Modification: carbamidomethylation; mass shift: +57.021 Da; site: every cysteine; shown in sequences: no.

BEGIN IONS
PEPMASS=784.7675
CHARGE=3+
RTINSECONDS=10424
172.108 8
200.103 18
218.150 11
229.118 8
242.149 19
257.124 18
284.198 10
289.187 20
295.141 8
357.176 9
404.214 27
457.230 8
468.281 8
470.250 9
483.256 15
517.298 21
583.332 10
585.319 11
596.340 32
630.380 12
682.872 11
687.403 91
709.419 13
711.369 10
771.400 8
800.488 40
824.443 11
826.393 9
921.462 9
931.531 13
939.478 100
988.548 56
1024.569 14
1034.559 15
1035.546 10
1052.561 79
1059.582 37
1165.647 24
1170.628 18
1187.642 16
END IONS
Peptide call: LPASVQIDDLIQAGMIGLLDAAK (0.98)
PTMs: none
Monoisotopic mass: 2351.2770 Da
Mass error: +1.5 ppm
Intensity explained: 91%
Bonds covered: 17 of 22
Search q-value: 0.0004
Taxon: Cupriavidus metallidurans
Measured neutral mass: 2351.281 Da
Peak assignments: b9 = 939.478, y7 = 687.403, b10 = 1052.561, y10 = 988.548, y8 = 800.488, y11 = 1059.582, b6 = 596.340, y4 = 404.214, b11 = 1165.647, y5 = 517.298, y3 = 289.187, internal QI = 242.149, internal QA = 200.103, internal QAG = 257.124, y12-NH3 = 1170.628, y12 = 1187.642, b10-H2O = 1034.559, internal PASVQ = 483.256, a10 = 1024.569, b7 = 709.419, y9 = 931.531, y6 = 630.380, y2 = 218.150, y12-H2O^2 = 585.319, b8 = 824.443, internal IGL = 284.198, b9-H2O = 921.462, internal QID = 357.176, internal QA-CO = 172.108, b5 = 468.281, internal IDDL = 457.230, internal ID = 229.118

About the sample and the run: The sample was taken from Cupriavidus metallidurans CH34. Conditions of this sample: medium: Tris-buffered mineral salt medium with sodium gluconate. Digested with trypsin. Which instrument and fragmentation? Orbitrap Exploris 480 and HCD.